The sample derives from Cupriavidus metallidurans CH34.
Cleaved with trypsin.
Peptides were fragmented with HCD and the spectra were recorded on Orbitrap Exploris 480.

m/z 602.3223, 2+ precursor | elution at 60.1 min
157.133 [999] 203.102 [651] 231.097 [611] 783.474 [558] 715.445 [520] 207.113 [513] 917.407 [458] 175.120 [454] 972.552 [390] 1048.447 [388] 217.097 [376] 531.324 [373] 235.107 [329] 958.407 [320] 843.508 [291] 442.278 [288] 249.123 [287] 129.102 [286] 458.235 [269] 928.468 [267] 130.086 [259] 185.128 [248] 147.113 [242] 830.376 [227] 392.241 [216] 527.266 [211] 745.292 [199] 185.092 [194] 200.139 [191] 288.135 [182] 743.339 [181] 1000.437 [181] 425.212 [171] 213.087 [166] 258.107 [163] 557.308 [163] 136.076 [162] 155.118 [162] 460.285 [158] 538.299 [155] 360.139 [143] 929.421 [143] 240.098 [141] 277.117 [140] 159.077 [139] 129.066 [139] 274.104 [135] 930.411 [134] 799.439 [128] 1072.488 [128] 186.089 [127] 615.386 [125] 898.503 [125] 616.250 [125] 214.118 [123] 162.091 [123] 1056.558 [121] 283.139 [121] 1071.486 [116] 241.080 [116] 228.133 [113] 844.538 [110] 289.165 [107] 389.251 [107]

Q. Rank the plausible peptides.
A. FSADPANAALVK (prob. 98%)

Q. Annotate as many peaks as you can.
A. 129.102: y1-H2O; 130.086: y1-NH3; 147.113: y1; 207.113: a2; 217.097: b2-H2O; 235.107: b2; 288.135: b3-H2O; 392.241: y8++; 615.386: y6; 783.474: y8; 898.503: y9

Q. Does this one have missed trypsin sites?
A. No, none.

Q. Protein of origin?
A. Leucine/isoleucine/valine transporter subunit, periplasmic-binding component of ABC superfamily (livK1, Q1LKG9), residues 281 to 292.

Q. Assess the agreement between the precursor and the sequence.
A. The deviation from the calculated m/z of 602.3220 is +0.4 ppm.